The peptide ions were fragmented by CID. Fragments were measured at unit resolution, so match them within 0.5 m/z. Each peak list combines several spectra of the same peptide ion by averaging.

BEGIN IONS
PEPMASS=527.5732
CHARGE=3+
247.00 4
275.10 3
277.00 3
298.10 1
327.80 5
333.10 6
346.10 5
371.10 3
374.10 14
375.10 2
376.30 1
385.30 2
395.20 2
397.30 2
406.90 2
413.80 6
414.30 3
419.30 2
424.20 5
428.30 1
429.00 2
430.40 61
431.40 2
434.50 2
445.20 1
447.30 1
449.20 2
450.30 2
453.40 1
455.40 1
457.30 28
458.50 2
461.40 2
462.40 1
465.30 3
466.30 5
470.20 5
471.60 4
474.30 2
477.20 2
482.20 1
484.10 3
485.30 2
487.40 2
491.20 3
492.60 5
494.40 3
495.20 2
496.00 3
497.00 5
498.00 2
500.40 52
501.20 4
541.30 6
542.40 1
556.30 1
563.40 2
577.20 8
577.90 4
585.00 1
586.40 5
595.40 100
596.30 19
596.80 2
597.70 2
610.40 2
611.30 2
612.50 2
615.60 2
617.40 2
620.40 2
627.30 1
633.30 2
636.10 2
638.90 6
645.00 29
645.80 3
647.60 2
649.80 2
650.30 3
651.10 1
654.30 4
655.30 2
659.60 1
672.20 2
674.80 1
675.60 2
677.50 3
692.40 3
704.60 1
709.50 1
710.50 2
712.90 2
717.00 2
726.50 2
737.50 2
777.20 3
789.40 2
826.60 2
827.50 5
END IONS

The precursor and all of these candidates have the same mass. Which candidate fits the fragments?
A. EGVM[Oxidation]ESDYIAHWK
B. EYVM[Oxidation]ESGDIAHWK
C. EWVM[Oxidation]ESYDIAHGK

EYVM[Oxidation]ESGDIAHWK, candidate B. How many b and y ions match? 7 for A, 12 for B and 2 for C.

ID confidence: 0.99
Peak annotations: 333.10 -> y2 | 470.20 -> y3 | 541.30 -> y4 | 654.30 -> y5 | 457.30 -> y8++ | 595.40 -> y10++ | 645.00 -> y11++ | 430.40 -> y11+++ | 374.10 -> b3-H2O | 375.10 -> b3-H2O 13C | 542.40 -> y4 13C | 655.30 -> y5 13C